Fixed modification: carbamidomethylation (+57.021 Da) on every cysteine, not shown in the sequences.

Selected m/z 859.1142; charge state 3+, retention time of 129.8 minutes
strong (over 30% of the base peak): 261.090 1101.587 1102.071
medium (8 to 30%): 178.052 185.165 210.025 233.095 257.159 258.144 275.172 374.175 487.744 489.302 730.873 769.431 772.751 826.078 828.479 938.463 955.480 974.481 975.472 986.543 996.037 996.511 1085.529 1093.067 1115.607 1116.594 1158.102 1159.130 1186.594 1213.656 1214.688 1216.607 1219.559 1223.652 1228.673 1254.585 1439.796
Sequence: MELPDYRQWKIEGTPLETIQK
How sure: very likely, 90%
Mods: none
Elemental formula: C116H183N29O35S
Mass error: +2.2 ppm
Share of listed intensity explained: 55%
Cleavages seen: 9 of 20
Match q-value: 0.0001
Protein's organism: Homo sapiens
Ions assigned:
- a2, 233.095
- y2-H2O, 257.159
- y2-NH3, 258.144
- b2, 261.090
- y2, 275.172
- b3, 374.175
- y4, 489.302
- b11++, 730.873
- y7, 828.479
- y9, 986.543
- b18-H2O++, 1085.529
- y18-NH3++, 1093.067
- y18++, 1101.587
- y10, 1115.607
- y19++, 1158.102
- y20-H2O++, 1213.656
- b9, 1219.559
- y11, 1228.673

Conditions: Species listed for the study: Homo sapiens and Mus musculus. Digestion was done with trypsin. Acquisition was done on Q Exactive.